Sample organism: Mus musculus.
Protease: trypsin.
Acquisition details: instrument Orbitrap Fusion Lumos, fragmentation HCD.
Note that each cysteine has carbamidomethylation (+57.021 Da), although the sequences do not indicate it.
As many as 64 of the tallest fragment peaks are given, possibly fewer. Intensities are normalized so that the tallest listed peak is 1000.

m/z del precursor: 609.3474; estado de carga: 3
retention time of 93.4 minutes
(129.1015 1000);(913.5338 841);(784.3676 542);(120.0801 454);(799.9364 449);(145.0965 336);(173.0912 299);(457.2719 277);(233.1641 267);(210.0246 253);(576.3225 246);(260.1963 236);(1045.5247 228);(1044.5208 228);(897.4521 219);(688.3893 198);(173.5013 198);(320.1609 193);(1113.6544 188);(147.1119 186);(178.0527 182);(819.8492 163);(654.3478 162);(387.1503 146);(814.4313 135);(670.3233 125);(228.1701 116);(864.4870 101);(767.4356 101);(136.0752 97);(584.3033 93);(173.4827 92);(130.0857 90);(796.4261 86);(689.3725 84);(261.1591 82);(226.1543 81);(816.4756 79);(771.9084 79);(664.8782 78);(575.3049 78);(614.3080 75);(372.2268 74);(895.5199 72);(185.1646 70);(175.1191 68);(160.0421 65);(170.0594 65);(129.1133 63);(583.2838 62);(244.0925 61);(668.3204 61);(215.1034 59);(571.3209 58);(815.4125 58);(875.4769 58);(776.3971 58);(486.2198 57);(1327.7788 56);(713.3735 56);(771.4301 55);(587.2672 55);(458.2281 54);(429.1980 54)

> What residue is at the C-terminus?
K, lysine.

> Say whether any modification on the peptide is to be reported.
No modification to report.

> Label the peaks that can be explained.
y1 147.1119
y2 260.1963
y5 575.3049
y6 688.3893
y7 816.4756
y8 913.5338
y8++ 457.2719
y10 1113.6544
y14++ 771.4301
y15++ 799.9364
y16+++ 576.3225
b2 228.1701
b6 614.3080
b7 713.3735
b8 814.4313
y1-H2O 129.1015
y1-NH3 130.0857
y8-H2O 895.5199
b8-H2O 796.4261
internal-GDVD 387.1503
internal-DVDV 429.1980
internal-PKLEGE 654.3478

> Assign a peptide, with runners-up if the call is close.
VKGDVDVTVPKLEGELK
Certainty: 99%
Likely interfering peptide: TAFINSCYIK, 2+, precursor 608.81. Ions: b2 173.0912, b3 320.1609, y5 670.3233, y6 784.3676, y7 897.4521, y8 1044.5208